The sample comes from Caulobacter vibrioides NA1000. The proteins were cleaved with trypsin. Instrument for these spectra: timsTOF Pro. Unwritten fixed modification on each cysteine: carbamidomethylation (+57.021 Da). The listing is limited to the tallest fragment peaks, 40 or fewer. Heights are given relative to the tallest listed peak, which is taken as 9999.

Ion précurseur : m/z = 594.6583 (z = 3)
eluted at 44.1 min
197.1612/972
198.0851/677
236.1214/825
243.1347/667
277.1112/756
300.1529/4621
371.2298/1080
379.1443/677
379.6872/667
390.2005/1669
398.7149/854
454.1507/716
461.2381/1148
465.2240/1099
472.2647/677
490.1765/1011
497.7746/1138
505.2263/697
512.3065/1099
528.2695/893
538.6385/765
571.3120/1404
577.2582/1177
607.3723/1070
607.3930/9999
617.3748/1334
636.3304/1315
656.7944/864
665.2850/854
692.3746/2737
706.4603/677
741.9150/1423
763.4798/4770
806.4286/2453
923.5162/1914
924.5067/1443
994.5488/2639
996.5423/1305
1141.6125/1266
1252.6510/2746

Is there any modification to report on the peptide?
No modification to report.

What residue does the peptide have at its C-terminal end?
Lysine, written K.

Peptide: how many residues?
Length: 16 residues.

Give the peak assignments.
- 607.3930: y5
- 706.4603: y6 +V
- 763.4798: y7 +G
- 923.5162: y8 +C
- 994.5488: y9 +A
- 497.7746: y9^2
- 1141.6125: y10 +F
- 571.3120: y10^2
- 692.3746: y12^2 +IE
- 741.9150: y13^2 +V
- 806.4286: y14^2 +E
- 300.1529: b3 +GLE
- 512.3065: b5 +VI
- 1252.6510: y11-H2O
- 243.1347: int LE
- 379.1443: int FAC
- 390.2005: int IEF
- 461.2381: int IEFA

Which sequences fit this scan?
GLEVIEFACGVPHLLK (prob. 0.99)